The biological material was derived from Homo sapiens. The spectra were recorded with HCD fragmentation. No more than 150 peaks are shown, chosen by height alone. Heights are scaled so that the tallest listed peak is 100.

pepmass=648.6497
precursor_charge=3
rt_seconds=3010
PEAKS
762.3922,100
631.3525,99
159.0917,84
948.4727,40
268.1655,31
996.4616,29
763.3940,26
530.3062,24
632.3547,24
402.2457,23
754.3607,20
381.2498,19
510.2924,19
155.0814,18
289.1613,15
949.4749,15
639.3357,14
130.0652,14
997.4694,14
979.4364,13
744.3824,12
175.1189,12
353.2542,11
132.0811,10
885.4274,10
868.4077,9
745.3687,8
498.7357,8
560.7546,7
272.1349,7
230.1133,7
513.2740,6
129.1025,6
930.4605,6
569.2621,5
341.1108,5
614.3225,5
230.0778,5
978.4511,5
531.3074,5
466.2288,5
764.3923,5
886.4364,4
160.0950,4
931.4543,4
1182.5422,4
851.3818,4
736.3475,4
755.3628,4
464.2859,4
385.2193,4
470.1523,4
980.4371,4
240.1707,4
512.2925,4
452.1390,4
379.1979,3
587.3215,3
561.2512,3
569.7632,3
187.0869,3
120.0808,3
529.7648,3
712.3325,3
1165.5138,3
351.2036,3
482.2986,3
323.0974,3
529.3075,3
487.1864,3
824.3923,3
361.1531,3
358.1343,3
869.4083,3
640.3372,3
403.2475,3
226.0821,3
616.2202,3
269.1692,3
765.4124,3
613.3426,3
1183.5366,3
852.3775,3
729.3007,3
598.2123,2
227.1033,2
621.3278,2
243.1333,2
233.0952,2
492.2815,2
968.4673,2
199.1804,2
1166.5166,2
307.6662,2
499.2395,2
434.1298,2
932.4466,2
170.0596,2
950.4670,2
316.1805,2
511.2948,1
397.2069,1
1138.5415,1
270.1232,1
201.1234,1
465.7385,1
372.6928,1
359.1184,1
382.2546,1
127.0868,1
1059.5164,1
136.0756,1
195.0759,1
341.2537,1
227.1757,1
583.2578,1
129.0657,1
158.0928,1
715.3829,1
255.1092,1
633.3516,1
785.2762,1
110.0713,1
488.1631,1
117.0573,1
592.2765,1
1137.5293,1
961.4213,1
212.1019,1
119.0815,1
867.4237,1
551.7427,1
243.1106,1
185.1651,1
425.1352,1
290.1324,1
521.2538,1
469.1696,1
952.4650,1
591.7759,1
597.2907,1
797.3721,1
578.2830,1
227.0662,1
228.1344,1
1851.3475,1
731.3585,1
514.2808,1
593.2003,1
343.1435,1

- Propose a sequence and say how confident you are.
  PGLLEEDNQWMTQINR, secure, 99%

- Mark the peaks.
  y6 = 762.3922, y5 = 631.3525, imm W = 159.0917, y7 = 948.4727, b3 = 268.1655, b9 = 996.4616, y6 isotope = 763.3940, y4 = 530.3062, y5 isotope = 632.3547, y3 = 402.2457, b7 = 754.3607, b4 = 381.2498, b5 = 510.2924, b2 = 155.0814, y2 = 289.1613, y7 isotope = 949.4749, b6 = 639.3357, b9 isotope = 997.4694, b9-NH3 = 979.4364, y6-H2O = 744.3824, y1 = 175.1189, a4 = 353.2542, b8 = 868.4077, y6-NH3 = 745.3687, y2-NH3 = 272.1349, TQ internal = 230.1133, y4-NH3 = 513.2740, y7-H2O = 930.4605, EDN-H2O internal = 341.1108, y5-NH3 = 614.3225, DN internal = 230.0778, b9-H2O = 978.4511, y4 isotope = 531.3074, y7-NH3^2 = 466.2288, y6 2nd isotope = 764.3923, imm W isotope = 160.0950, b10 = 1182.5422, b8-NH3 = 851.3818, b7-H2O = 736.3475, b7 isotope = 755.3628, y3-NH3 = 385.2193, b9-NH3 isotope = 980.4371, a3 = 240.1707, y4-H2O = 512.2925, y8-H2O^2 = 529.7648, b10-NH3 = 1165.5138, a5 = 482.2986, MTQ internal = 361.1531, DNQ internal = 358.1343, b8 isotope = 869.4083, b6 isotope = 640.3372, y3 isotope = 403.2475, b3 isotope = 269.1692, y5-H2O = 613.3426, b10 isotope = 1183.5366, b8-NH3 isotope = 852.3775, b6-H2O = 621.3278, LE internal = 243.1333, MT internal = 233.0952, b5-H2O = 492.2815, a9 = 968.4673, LL-CO internal = 199.1804, b10-NH3 isotope = 1166.5166, y5-NH3^2 = 307.6662, y5^2 = 316.1805, b5 isotope = 511.2948, y7-H2O^2 = 465.7385, y6-H2O^2 = 372.6928, EDN internal = 359.1184, b4 isotope = 382.2546, a2 = 127.0868, LL internal = 227.1757, y1-NH3 = 158.0928, EEDN internal = 488.1631, TQ-H2O internal = 212.1019, NQ internal = 243.1106, y14^3 = 597.2907, IN internal = 228.1344, y4-NH3 isotope = 514.2808, MTQ-H2O internal = 343.1435